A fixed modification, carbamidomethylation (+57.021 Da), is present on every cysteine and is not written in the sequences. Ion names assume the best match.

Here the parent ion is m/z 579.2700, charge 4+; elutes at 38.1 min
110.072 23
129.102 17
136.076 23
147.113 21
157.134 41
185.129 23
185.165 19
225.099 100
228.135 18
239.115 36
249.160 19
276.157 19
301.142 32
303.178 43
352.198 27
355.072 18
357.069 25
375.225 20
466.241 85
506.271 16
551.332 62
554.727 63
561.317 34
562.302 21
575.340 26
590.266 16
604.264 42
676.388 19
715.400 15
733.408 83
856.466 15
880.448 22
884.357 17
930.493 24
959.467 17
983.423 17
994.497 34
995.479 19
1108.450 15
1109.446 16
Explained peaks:
110.072 → imm H
129.102 → y1-H2O
136.076 → imm Y
147.113 → y1
225.099 → b2
228.135 → internal-LN
276.157 → y2
375.225 → y3
554.727 → b10++
575.340 → y5
604.264 → b11++
676.388 → y6
715.400 → y7-H2O
733.408 → y7
880.448 → y8
930.493 → y9-CH4SO
994.497 → y9
1108.450 → b10
1109.446 → b10 isotope
Assignment: SHPHYDEAGNVLNM(+15.99)GTSIVEK (fairly high)
Molecular formula: C98H152N28O35S
Backbone bonds with an ion: 11 of 20
Protein: Beta,beta-carotene 15,15'-dioxygenase (BCO1, Q9HAY6)
Organism: Homo sapiens
Order not fixed by the main ion series: S1-H2, P3-N10, S17-I18

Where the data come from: The sample was obtained from Homo sapiens. MS2 fragmentation method: HCD.